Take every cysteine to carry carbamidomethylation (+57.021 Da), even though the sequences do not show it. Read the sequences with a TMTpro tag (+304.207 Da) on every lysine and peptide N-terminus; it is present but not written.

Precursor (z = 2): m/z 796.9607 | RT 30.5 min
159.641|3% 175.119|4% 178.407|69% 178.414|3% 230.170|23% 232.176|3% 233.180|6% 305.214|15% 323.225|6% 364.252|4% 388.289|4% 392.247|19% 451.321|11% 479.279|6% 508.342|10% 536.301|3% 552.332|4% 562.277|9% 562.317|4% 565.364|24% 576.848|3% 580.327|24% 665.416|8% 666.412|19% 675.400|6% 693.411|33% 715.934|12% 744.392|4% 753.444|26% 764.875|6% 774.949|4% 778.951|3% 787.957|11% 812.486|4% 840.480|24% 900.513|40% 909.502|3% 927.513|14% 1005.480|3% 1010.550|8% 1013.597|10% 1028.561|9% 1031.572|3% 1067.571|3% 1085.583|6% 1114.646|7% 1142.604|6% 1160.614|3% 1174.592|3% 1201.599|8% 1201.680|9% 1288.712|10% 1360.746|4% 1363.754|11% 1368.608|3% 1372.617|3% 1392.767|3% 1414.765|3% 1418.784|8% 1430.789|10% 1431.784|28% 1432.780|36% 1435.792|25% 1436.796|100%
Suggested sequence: SSTIFSTGGK 0.99
Modifications: only the fixed ones; Chemical formula: C58[13C]14H119N13[15N]4O22; Theoretical neutral mass: 1591.9067 Da; Intensity explained: 46%; Stretches of unproven order: none
Annotated peaks: 305.21 -> intact tag, 364.25 -> a1, 392.25 -> b1, 451.32 -> y1, 479.28 -> b2, 508.34 -> y2, 552.33 -> a3, 562.32 -> b3-H2O, 565.36 -> y3, 580.33 -> b3, 665.42 -> a4, 666.41 -> y4, 675.40 -> b4-H2O, 693.41 -> b4, 753.44 -> y5, 787.96 -> prec-H2O 2+, 812.49 -> a5, 840.48 -> b5, 900.51 -> y6, 909.50 -> b6-H2O, 927.51 -> b6, 1010.55 -> b7-H2O, 1013.60 -> y7, 1028.56 -> b7, 1067.57 -> b8-H2O, 1085.58 -> b8, 1114.65 -> y8, 1142.60 -> b9, 1201.68 -> y9

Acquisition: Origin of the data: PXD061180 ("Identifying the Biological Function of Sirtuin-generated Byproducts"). The origin of the sample is Homo sapiens. Sample details: strain: HCT116; material: cell lysate; extract: soluble fraction after 48-58 °C heat gradient; multiplexed treatments: water control, O-acetyl-ADP-ribose, ADP-ribose, nicotinamide, NAD, AMP (1 mM each). Digestion: trypsin. Spectra were acquired by HCD fragmentation; the instrument was Orbitrap Fusion Lumos.